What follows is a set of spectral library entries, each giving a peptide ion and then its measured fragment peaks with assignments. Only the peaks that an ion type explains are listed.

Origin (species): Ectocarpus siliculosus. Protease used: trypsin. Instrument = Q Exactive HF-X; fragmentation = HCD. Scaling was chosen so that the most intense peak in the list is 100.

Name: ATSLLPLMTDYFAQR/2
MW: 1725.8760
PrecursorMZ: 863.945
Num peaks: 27
173.092 4 b2
173.128 3 internal SL-CO
175.119 3 y1
183.149 5 internal LP-CO
201.124 4 internal SL
211.144 6 internal LP
242.114 17 b3-H2O
260.124 6 b3
284.161 4 internal TSL-H2O
296.196 2 internal SLL-H2O
302.172 3 internal TSL
314.208 2 internal SLL
345.214 8 a4
355.198 22 b4-H2O
373.209 12 b4
458.298 6 a5
468.281 5 b5-H2O
486.292 4 b5
621.302 7 y10++
684.346 11 y5
799.375 3 y6
900.421 9 y7
1031.462 11 y8
1144.551 5 y9
1224.576 3 y10-NH3
1241.599 100 y10
1354.686 7 y11
Confidence in the match: 99%

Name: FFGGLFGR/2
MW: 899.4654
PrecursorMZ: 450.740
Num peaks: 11
86.097 8 imm L/I
120.081 100 imm F
175.119 4 y1
215.115 3 y2-NH3
232.141 2 y2
267.149 34 a2
295.144 4 b2
362.183 3 y3-NH3
549.315 4 y5
606.336 46 y6
753.404 6 y7
Confidence in the match: 99%

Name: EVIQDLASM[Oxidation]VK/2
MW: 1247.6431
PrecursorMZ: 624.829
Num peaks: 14
102.055 47 a1
129.102 55 y1-H2O
130.087 20 y1-NH3
147.113 42 y1
201.124 100 a2
229.118 87 b2
357.178 22 internal IQD
480.250 26 y4
551.287 30 y5
664.372 19 y6
715.400 20 y7-CH4SO
779.397 42 y7
890.429 21 y8-NH3
907.454 28 y8
Confidence in the match: 99%

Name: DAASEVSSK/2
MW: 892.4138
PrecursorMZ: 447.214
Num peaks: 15
72.082 11 imm V
84.082 12 imm K-NH3
88.040 6 a1
129.103 23 y1-H2O
130.087 10 y1-NH3
147.113 25 y1
159.077 100 a2
187.072 75 b2
234.145 10 y2
258.109 9 b3
321.177 22 y3
420.246 12 y4
549.289 7 y5
636.321 22 y6
707.359 20 y7
Confidence in the match: 99%